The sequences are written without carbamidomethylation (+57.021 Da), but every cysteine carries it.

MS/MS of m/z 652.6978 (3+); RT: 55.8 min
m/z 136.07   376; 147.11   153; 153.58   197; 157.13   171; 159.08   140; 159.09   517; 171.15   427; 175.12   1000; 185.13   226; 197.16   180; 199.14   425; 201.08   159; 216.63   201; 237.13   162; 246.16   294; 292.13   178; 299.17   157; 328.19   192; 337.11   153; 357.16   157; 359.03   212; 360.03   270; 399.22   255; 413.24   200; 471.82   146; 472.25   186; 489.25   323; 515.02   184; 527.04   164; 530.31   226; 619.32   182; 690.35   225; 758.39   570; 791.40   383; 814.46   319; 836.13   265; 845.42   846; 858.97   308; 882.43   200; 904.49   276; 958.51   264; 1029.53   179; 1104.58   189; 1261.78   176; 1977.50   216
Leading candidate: AKELGLTTIALSGGNGGAVAR (confidence 0.90)
Modifications: none
Formula: C83H146N26O28
Bonds covered: 8 of 20
Protein: Phosphoheptose isomerase (gmhA, A0A088ND31)
Position in protein: 159-179
Fragment ions:
- y1, 175.12
- y2, 246.16
- y6, 530.31
- y9, 758.39
- y10, 845.42
- y11, 958.51
- y12, 1029.53
- b8, 814.46
- b8-NH3^2, 399.22
- internal GAVA, 299.17
- internal ELGL, 413.24

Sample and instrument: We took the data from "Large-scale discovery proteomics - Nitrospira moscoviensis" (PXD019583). Sample species: Nitrospira moscoviensis. The sample: run type: fraction series; strain: M-1; genome: NZ_CP011801.1; material: cells; medium: NOB mineral salts medium with nitrite; setting: membrane bioreactor, steady state; extract: soluble protein fraction, high pH reversed-phase fractionated; fraction: high pH fraction 6. The digest was prepared with trypsin. Acquired on Q Exactive.